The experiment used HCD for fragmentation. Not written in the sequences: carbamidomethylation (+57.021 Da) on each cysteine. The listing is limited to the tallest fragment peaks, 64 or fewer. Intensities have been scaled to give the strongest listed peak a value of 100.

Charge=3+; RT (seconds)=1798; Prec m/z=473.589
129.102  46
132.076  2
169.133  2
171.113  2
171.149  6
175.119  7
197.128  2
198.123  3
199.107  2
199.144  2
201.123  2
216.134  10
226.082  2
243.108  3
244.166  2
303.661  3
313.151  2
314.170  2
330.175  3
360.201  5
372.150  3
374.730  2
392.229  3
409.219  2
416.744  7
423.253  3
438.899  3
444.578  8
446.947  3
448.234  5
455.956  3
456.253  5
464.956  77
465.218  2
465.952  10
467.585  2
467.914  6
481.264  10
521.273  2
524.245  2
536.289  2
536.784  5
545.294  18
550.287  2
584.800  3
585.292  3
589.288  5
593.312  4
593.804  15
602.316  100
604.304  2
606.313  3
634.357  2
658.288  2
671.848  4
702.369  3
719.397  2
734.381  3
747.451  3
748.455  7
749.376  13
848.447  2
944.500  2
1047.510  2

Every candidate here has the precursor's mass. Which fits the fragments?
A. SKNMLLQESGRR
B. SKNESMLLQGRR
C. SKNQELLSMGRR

(C)

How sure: 0.99
Marked peaks:
175.119: y1
198.123: b2-H2O
199.107: b2-NH3
201.123: int(LS)
216.134: b2
243.108: int(NQ)
303.661: y5^2
313.151: b3-NH3
330.175: b3
360.201: y6^2
372.150: int(NQE)
416.744: y7^2
444.578: y11^3
467.585: prec-H2O^3
467.914: prec-NH3^3
481.264: y8^2
536.289: y9-H2O^2
536.784: y9-NH3^2
545.294: y9^2
589.288: y5-NH3
593.312: y10-H2O^2
593.804: y10-NH3^2
602.316: y10^2
606.313: y5
702.369: y6-NH3
719.397: y6
944.500: y8-NH3